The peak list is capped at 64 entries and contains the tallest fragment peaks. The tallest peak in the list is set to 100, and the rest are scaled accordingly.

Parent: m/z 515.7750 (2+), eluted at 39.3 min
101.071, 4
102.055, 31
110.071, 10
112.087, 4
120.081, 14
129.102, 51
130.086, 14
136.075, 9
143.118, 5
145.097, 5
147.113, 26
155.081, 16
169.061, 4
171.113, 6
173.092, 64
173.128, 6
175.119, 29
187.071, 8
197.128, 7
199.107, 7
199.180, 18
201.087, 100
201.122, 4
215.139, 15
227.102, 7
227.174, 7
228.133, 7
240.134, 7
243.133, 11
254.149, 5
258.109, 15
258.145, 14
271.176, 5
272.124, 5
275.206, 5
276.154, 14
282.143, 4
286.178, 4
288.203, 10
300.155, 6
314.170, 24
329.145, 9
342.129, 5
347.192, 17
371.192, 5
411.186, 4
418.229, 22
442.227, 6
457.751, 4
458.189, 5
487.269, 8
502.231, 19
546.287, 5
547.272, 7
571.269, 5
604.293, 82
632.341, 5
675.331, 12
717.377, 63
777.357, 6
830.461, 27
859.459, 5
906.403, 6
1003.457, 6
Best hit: AEILGEAAEK
Reliability: confident
PTMs: none | Molecular formula: C44H75N11O17 | Calculated mass: 1029.5342 Da | Error: +1.2 ppm | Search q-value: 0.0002 | From protein: Chromodomain-helicase-DNA-binding protein 6 (CHD6, Q8TD26) | Location: 1241-1250 | Neutral mass: 1029.535 Da | Residues whose order the peaks leave open: A1-E2
Peak labels:
102.055	imm. E
129.102	y1-H2O
130.086	y1-NH3
143.118	internal LG-CO
147.113	y1
171.113	internal LG
173.092	a2
199.180	internal IL-CO
201.087	b2
215.139	internal EI-CO
227.174	internal IL
243.133	internal EI
258.109	internal GEA
258.145	y2-H2O
272.124	internal EAA
276.154	y2
286.178	a3
314.170	b3
329.145	internal GEAA
347.192	y3
371.192	internal LGEA
418.229	y4
547.272	y5
604.293	y6
717.377	y7
830.461	y8
Further peaks fit a co-eluting peptide: EGLELPEDEEEKK [z=3] - b2 187.071, y2 275.206, b3 300.155, y6 777.357, y7 906.403, y8 1003.457

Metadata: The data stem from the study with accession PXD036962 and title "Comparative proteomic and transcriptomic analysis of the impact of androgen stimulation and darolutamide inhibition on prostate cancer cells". The specimen is from Homo sapiens. Sample details: strain: VCaP; material: prostate cancer cell line. The proteins were cleaved with trypsin. The measurements used Q Exactive Plus as the mass spectrometer and HCD for fragmentation.